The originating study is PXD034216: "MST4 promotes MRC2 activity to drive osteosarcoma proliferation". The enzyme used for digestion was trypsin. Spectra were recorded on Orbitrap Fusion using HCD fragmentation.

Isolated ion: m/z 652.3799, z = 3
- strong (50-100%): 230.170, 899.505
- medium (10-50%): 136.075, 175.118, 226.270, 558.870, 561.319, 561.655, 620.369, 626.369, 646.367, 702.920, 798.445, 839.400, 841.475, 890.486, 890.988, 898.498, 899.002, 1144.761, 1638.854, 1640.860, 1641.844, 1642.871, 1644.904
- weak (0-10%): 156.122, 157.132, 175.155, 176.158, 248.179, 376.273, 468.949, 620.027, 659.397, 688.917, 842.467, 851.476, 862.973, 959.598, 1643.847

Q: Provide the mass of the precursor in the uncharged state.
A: M = (m/z − 1.00728) × 3 = 1954.118 Da.

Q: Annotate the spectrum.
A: 136.075 imm. Y, 175.118 y1, 230.170 tag ion, 558.870 b4 2+, 702.920 b7 2+, 839.400 y7, 841.475 b9 2+

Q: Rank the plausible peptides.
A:
#1 (tmt)-K(tmt)K(tmt)GDSNSYNVR: 99%

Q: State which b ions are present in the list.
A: b4, b7 and b9.